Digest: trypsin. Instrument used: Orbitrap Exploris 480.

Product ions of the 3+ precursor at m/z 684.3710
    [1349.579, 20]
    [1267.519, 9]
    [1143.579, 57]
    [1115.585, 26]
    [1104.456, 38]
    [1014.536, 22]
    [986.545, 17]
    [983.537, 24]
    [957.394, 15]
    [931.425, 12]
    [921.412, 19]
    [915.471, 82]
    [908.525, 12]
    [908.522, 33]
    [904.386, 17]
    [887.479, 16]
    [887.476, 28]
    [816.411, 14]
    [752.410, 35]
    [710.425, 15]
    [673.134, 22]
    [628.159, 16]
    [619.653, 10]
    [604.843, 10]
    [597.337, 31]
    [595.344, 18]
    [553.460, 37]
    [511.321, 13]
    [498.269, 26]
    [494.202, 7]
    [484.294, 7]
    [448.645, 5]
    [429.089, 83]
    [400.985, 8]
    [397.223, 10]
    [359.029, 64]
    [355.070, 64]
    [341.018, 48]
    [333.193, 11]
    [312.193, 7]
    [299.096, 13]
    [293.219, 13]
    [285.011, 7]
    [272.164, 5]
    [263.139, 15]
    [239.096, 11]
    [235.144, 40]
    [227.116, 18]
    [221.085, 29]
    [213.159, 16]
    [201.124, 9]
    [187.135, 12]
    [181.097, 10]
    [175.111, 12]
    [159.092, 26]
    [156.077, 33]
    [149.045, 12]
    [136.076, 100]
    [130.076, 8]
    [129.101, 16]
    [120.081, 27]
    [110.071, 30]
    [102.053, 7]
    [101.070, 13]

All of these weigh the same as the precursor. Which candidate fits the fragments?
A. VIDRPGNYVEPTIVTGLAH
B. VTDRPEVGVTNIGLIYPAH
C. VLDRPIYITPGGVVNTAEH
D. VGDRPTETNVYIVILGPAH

It's A: VIDRPGNYVEPTIVTGLAH. Matched b and y ion counts: 13 for A, 3 for B, 3 for C and 3 for D.

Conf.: very strong, 99%
Fragment annotation: 110.071: imm(H); 136.076: imm(Y); 156.077: y1; 213.159: b2; 227.116: y2; 272.164: int TGL; 312.193: int PTI; 397.223: y4; 484.294: b4; 498.269: y5; 597.337: y6; 710.425: y7; 752.410: b7; 887.476: a8; 908.522: y9; 915.471: b8; 986.545: a9; 1014.536: b9; 1115.585: a10; 1143.579: b10